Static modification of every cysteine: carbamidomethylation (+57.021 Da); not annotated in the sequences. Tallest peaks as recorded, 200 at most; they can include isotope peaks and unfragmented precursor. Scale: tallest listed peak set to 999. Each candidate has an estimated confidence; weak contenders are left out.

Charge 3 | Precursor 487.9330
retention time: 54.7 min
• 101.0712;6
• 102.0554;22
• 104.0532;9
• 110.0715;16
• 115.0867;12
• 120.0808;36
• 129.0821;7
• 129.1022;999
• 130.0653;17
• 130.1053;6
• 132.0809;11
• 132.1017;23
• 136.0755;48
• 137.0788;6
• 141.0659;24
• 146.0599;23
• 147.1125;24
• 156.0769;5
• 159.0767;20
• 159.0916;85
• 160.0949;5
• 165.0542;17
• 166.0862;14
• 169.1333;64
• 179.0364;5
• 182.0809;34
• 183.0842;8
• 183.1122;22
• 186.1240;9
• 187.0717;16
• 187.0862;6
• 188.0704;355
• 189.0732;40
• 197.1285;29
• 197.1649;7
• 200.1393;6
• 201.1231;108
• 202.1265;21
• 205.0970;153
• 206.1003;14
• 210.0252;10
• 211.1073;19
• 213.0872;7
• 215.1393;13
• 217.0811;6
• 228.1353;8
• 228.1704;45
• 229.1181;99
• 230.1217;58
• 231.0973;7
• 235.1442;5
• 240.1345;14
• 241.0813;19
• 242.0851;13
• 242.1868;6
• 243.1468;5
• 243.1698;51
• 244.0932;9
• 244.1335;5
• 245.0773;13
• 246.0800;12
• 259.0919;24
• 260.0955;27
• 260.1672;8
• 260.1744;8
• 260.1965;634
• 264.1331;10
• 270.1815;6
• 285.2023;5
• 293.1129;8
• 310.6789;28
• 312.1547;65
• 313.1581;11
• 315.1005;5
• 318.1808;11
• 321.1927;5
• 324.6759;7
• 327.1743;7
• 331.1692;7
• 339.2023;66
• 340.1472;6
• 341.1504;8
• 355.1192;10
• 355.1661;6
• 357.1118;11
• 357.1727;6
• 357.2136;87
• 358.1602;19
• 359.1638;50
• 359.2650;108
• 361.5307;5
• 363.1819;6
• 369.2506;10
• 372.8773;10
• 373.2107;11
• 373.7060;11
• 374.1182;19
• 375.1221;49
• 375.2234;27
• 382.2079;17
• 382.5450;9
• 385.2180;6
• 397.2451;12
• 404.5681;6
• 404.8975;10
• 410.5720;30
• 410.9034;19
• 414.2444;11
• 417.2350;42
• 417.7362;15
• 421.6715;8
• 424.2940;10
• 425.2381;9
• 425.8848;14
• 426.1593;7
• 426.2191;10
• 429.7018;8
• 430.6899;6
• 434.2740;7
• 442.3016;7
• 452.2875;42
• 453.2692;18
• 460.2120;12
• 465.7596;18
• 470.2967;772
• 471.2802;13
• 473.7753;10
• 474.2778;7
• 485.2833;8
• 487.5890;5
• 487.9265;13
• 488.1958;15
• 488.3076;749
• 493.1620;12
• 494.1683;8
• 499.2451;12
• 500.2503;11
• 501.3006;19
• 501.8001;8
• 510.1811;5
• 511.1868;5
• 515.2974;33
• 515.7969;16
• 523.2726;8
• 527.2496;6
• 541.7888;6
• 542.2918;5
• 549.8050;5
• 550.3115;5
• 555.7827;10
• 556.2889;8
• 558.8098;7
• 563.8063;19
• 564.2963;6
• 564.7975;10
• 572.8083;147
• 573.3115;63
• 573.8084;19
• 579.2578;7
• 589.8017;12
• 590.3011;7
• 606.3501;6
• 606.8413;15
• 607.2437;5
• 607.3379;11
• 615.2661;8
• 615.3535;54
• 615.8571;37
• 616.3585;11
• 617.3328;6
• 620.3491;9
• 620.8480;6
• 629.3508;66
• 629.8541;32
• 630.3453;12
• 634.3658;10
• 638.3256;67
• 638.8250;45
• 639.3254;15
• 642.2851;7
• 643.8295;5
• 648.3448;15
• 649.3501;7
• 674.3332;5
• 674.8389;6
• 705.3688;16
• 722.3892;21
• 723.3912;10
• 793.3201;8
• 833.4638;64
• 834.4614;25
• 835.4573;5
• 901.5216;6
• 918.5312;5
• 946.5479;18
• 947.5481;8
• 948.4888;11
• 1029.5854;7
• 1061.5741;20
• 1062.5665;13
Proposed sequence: RKEAYGKPVDIW
Certainty: 90%
Alternatives: none
Mods: none; Formula: C68H104N18O18; Calculated monoisotopic mass: 1460.7776 Da; Precursor mass error: -0.3 ppm; Share of listed intensity explained: 14%; Cleavages seen: 10 of 11; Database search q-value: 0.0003; Source protein: Calcium/calmodulin-dependent protein kinase type II subunit beta (CAMK2B, Q13554)
Peak assignments:
102.0554 → immonium E
136.0755 → immonium Y
137.0788 → immonium Y 13C
159.0916 → immonium W
160.0949 → immonium W 13C
187.0862 → y1-18
205.0970 → y1
206.1003 → y1 13C
243.1468 → b4(2+)
285.2023 → b2
318.1808 → y2
324.6759 → b5(2+)
414.2444 → b3
417.2350 → b7(2+)
417.7362 → b7(2+) 13C
465.7596 → b8(2+)
485.2833 → b4
515.2974 → b9(2+)
515.7969 → b9(2+) 13C
563.8063 → b10-18(2+)
564.2963 → b10-17(2+)
572.8083 → b10(2+)
573.3115 → b10(2+) 13C
573.8084 → b10(2+) 13C2
620.3491 → b11-18(2+)
620.8480 → b11-18(2+) 13C
629.3508 → b11(2+)
629.8541 → b11(2+) 13C
648.3448 → b5
649.3501 → b5 13C
705.3688 → b6
833.4638 → b7
834.4614 → b7 13C
835.4573 → b7 13C2
1029.5854 → b9

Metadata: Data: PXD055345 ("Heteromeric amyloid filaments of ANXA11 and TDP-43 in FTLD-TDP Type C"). The specimen is from Homo sapiens. Sarkosyl-insoluble filaments were extracted from cortex of individuals with FTLD-TDP Type C and analysed by chymotryptic peptide mass spectrometry. The aim was to identify the proteins that make up the filaments, including ANXA11 together with TDP-43. Runs are STAGE-tip peptide fractions from two individuals. Sample details: material: prefrontal cortex, sarkosyl-insoluble filament extract; clinical group: FTLD-TDP type C; extract: sarkosyl-insoluble, chymotrypsin digest; fraction: 1. For digestion, chymotrypsin was used. Fragment spectra were generated by HCD and measured on Q Exactive Plus.